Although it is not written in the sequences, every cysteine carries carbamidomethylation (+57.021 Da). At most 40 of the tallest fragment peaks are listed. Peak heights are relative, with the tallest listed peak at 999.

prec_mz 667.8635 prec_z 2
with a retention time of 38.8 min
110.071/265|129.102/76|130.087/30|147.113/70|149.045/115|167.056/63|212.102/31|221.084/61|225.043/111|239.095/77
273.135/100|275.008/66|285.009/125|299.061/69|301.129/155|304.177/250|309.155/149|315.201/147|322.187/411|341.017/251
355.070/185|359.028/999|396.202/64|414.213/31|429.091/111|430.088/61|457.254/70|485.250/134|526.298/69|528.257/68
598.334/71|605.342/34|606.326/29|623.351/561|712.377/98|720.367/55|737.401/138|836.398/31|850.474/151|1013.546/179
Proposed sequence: AIHYINPPNPAK - 99%
Modifications: none
Monoisotopic mass: 1333.7143 Da
Intensity explained: 56%
Cleavages seen: 7 of 11
Protein: mRNA export factor RAE1 (RAE1, P78406)
Residues the ladder does not order: A1-H3, P8-N9, P10-A11
Marked peaks: 147.113: y1; 315.201: y3; 526.298: y5; 623.351: y6; 850.474: y8; 1013.546: y9; 322.187: b3; 485.250: b4; 598.334: b5; 712.377: b6; 129.102: y1-H2O; 130.087: y1-NH3; 606.326: y6-NH3; 720.367: y7-NH3; 304.177: b3-H2O; 457.254: a4; 212.102: int. NP; 273.135: int. HY-CO; 301.129: int. HY; 309.155: int. NPP; 414.213: int. IHY; 528.257: int. HYIN; 110.071: immonium H

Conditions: The sample was sourced from Homo sapiens. Tandem mass spectra were obtained by HCD.